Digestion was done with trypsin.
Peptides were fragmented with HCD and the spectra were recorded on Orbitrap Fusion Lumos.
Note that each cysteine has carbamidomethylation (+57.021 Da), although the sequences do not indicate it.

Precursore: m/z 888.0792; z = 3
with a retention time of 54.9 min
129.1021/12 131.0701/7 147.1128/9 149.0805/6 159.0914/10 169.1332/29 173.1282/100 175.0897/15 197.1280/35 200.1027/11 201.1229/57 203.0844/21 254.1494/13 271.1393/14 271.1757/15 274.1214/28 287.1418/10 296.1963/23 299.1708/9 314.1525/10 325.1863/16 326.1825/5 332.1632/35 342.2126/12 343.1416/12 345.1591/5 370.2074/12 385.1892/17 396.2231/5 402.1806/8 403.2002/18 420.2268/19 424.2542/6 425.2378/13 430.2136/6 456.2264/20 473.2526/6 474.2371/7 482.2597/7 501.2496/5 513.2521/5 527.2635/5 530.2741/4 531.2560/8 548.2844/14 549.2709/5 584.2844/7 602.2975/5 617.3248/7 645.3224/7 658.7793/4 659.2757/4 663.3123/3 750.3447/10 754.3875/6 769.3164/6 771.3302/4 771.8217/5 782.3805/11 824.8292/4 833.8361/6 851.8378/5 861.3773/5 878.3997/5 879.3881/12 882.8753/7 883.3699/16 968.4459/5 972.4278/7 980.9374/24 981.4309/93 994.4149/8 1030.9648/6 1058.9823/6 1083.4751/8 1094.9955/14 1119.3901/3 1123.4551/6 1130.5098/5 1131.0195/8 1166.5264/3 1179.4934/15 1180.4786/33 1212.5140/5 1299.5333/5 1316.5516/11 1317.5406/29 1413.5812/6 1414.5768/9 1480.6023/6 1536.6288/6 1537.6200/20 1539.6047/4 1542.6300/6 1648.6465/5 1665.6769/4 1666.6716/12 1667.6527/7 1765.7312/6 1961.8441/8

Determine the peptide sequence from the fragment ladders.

Precursor m/z = 888.0792, charge = 3+, neutral mass = 2661.216 Da.

Reading from the C-terminal end, the y series starts at water plus a proton (19.018):
y1 147.1128: +128.0950 = K
y3 420.2268: +273.1140 = a gap consistent with C(+57.02) + L/I, or S + W
y4 548.2844: +128.0576 = Q
y5 663.3123: +115.0279 = D
y6 750.3447: +87.0324 = S
y7 879.3881: +129.0434 = tentatively E
y8 994.4149: +115.0268 = D
y9 1123.4551: +129.0402 = E
y10 1180.4786: +57.0235 = G
y11 1317.5406: +137.0620 = H
y12 1480.6023: +163.0617 = Y
y13 1537.6200: +57.0177 = G
y14 1666.6716: +129.0516 = E
y15 1765.7312: +99.0596 = V
y17 1961.8441: +196.1129 = a gap consistent with P + V
Whole peptide (MH+) minus the last y ion: 700.38 = an unread stretch

b fragments, read from the N-terminus, starting with one proton (1.007):
b2 201.1229: +200.1156 = a gap consistent with L/I + S, or T + V
b3 332.1632: +131.0403 = M
b4 403.2002: +71.0370 = A
b5 474.2371: +71.0369 = A
b(n) 602.2975: +128.0604 = a gap consistent with Q, or A + G

Given the precursor mass, the b ion at 602.2975 and the y ion at 1961.8441 break bonds that are 99.09 apart: V

Result: {200.1156}MAA{128.0604}V{196.1129}VEGYHGED{129.0434}SDQ{273.1140}K, incomplete where a mass is shown.

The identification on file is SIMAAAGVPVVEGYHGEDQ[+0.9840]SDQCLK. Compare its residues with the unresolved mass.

SI weighs 200.116, for the gap of 200.1156.
AG weighs 128.059, for the gap of 128.0604.
PV weighs 196.121, for the gap of 196.1129.
Q[+0.9840] weighs 129.043, for the gap of 129.0434.
C[+57.0215]L weighs 273.115, for the gap of 273.1140.
The whole peptide comes to 2661.205 Da, against 2661.216 measured.

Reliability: 0.98
Explained peaks: 129.10 [y(1)-H2O]; 147.11 [y(1)]; 169.13 [int VP-CO]; 173.13 [a(2)]; 175.09 [int MA-CO]; 197.13 [int VP]; 200.10 [int AAG]; 201.12 [b(2)]; 203.08 [int MA]; 254.15 [int GVP]; 271.14 [int AAAG]; 274.12 [int CL]; 296.20 [int VPV]; 299.17 [int AAGV]; 314.15 [b(3)-H2O]; 325.19 [int AGVP]; 332.16 [b(3)]; 345.16 [int MAAA]; 385.19 [b(4)-H2O]; 402.18 [int QCL]; 403.20 [b(4)]; 420.23 [y(3)]; 425.24 [int PVVE]; 456.23 [b(5)-H2O]; 474.24 [b(5)]; 482.26 [int PVVEG]; 527.26 [b(6)-H2O]; 530.27 [y(4)-H2O]; 531.26 [y(4)-NH3]; 548.28 [y(4)]; 584.28 [b(7)-H2O]; 602.30 [b(7)]; 645.32 [int PVVEGY]; 659.28 [y(11)++]; 663.31 [y(5)]; 750.34 [y(6)]; 769.32 [y(13)++]; 824.83 [y(14)-H2O++]; 833.84 [y(14)++]; 861.38 [y(7)-H2O]; 879.39 [y(7)]; 883.37 [y(15)++]; 972.43 [y(17)-H2O++]; 981.43 [y(17)++]; 994.41 [y(8)]; 1030.96 [y(18)++]; 1095.00 [y(20)++]; 1123.46 [y(9)]; 1130.51 [y(21)++]; 1131.02 [y(21)++ iso1]; 1180.48 [y(10)]; 1299.53 [y(11)-H2O]; 1317.54 [y(11)]; 1480.60 [y(12)]; 1537.62 [y(13)]; 1648.65 [y(14)-H2O]; 1666.67 [y(14)]; 1765.73 [y(15)]; 1961.84 [y(17)]